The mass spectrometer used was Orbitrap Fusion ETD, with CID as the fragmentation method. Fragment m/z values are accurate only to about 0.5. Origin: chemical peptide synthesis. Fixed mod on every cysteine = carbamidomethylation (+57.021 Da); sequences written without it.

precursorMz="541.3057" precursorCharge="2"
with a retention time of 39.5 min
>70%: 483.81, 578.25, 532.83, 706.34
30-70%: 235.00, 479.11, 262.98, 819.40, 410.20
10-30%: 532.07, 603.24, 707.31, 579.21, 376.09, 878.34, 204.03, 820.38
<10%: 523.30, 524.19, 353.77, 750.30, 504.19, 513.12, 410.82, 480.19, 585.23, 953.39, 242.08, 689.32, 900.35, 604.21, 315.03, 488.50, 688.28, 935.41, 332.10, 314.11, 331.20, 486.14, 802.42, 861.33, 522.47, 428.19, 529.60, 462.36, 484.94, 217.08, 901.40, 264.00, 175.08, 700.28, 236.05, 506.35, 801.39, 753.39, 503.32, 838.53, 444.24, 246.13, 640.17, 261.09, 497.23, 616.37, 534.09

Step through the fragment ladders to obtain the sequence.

Since the precursor at m/z 541.3057 has charge 2+, its neutral mass is 1080.597 Da.

Start at 19.018 (water plus a proton) and follow the y series from the C-terminus:
y2 204.03: +185.01 = a gap that fits A + N, or G + K/Q (order open)
y3 332.10: +128.07 = K/Q
y4 479.11: +147.01 = F
y5 578.25: +99.14 = V
y6 706.34: +128.09 = K/Q
y7 819.40: +113.06 = L/I
Between the last y ion and the whole peptide (MH+): 262.20 = a gap that fits D + F, or D + M(+15.99), or M + M, or V + Y (order open)

b series | from N-terminus | start H+ (1.007):
b2 262.98: +261.97 = a gap that fits D + F, or D + M(+15.99), or M + M, or V + Y (order open)
b3 376.09: +113.11 = L/I
b4 504.19: +128.10 = K/Q
b5 603.24: +99.05 = V
b6 750.30: +147.06 = F
b7 878.34: +128.04 = K/Q
b8 935.41: +57.07 = G
How far from the last b ion to MH+ minus water? 128.18 = K/Q

From these steps alone: <261.97>L(K/Q)VF(K/Q)G(K/Q). I and L are not distinguished.

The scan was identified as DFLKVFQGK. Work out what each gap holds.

DF weighs 262.095, for the gap of 261.97.
Whole peptide: calculated 1080.597 Da, measured 1080.597.

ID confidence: confident
Ion assignments: 483.81 [y8++] | 578.25 [y5+] | 706.34 [y6+] | 235.00 [a2+] | 479.11 [y4+] | 262.98 [b2+] | 819.40 [y7+] | 410.20 [y7++] | 532.07 [precursor-H2O++] | 603.24 [b5+] | 707.31 [y6+ M+1] | 579.21 [y5+ M+1] | 376.09 [b3+] | 878.34 [b7+] | 204.03 [y2+] | 820.38 [y7+ M+1] | 353.77 [y6++] | 750.30 [b6+] | 504.19 [b4+] | 480.19 [y4+ M+1] | 585.23 [b5-H2O+] | 689.32 [y6-NH3+] | 604.21 [b5+ M+1] | 315.03 [y3-NH3+] | 688.28 [y6-H2O+] | 935.41 [b8+] | 332.10 [y3+] | 314.11 [y3-H2O+] | 486.14 [b4-H2O+] | 802.42 [y7-NH3+] | 861.33 [b7-NH3+] | 801.39 [y7-H2O+]